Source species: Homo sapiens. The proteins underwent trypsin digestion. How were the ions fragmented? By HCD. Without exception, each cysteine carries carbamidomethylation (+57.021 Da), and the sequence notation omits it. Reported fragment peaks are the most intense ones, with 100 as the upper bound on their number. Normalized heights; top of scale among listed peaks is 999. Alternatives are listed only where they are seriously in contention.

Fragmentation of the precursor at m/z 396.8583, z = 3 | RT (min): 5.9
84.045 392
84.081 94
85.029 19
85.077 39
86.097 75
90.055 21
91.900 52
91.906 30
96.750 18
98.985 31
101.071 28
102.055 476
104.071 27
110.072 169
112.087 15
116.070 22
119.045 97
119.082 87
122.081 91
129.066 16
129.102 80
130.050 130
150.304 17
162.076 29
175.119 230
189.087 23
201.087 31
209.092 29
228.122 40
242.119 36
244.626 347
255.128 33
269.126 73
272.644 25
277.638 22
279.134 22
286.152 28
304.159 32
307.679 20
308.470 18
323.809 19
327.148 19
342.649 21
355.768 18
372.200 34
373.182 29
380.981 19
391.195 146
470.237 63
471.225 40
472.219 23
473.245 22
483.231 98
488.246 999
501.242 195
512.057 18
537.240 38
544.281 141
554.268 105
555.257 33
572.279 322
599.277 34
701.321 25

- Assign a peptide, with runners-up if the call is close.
  1. ERSQAEPSER: secure

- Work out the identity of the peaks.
  175.119 -> y1, 304.159 -> y2, 391.195 -> y3, 488.246 -> y4, 244.626 -> y4 2+, 286.152 -> b2, 373.182 -> b3, 501.242 -> b4, 572.279 -> b5, 701.321 -> b6, 470.237 -> y4-H2O, 599.277 -> y5-H2O, 269.126 -> b2-NH3, 483.231 -> b4-H2O, 242.119 -> b4-H2O 2+, 554.268 -> b5-H2O, 555.257 -> b5-NH3, 277.638 -> b5-H2O 2+, 342.649 -> b6-NH3 2+, 102.055 -> a1, 473.245 -> a4, 544.281 -> a5, 201.087 -> internal AE, 372.200 -> internal RSQ, 84.045 -> imm E-H2O, 101.071 -> imm Q, 112.087 -> imm R-NH3

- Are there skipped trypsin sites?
  The enzyme failed to cut after R2, giving a count of 1.